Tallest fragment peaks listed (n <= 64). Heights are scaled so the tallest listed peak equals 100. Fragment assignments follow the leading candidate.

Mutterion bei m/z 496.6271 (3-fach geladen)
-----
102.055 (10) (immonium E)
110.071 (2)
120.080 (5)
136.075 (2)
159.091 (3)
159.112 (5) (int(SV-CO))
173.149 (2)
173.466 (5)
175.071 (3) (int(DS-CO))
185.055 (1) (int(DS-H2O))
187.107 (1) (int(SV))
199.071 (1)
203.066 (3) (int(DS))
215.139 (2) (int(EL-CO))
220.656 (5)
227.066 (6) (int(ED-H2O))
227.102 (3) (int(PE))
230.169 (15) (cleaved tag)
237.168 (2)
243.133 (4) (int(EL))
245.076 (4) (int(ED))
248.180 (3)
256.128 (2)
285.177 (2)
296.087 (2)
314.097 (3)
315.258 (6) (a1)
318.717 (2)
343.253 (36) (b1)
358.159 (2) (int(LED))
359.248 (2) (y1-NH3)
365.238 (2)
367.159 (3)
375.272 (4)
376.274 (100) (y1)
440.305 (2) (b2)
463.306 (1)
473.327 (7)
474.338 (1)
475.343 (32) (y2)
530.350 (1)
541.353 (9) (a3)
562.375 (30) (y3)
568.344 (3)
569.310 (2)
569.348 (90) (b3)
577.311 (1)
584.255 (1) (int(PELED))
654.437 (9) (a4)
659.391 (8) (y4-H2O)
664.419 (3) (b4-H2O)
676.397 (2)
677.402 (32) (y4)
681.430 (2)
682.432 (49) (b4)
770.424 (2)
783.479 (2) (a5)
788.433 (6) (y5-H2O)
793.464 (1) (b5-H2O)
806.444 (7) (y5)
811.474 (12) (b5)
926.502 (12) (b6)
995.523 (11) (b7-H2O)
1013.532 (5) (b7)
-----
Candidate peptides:
1. [+229.1629]-LPELEDSVK[+229.1629], near certain
Modified residues: a TMT 6/10/11-plex tag on the N-terminus and a TMT 6/10/11-plex tag on K9
Chemical formula: C61[13C]8H116N12[15N]2O21
Error: -3.6 ppm
Cleavages seen: 8 of 8
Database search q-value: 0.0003
From protein: Uncharacterized protein (CTHT_0028760, G0S7T6)
Position in protein: 231-239
Species: Chaetomium thermophilum

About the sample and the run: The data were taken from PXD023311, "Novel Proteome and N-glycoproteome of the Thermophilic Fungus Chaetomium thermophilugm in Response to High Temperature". The biological material was derived from Thermochaetoides thermophila. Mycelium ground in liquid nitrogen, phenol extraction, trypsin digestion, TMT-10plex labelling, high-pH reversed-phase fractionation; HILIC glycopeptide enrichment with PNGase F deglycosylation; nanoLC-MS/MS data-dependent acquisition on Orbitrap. Sample conditions: strain: CGMCC 3.17990; material: mycelium; medium: CCM medium; time: 3 days growth; temperature: 30, 50 and 55 °C mixed in one TMT set; fraction: 11. Cleaved with trypsin. Instrument = Q Exactive Plus; fragmentation = HCD.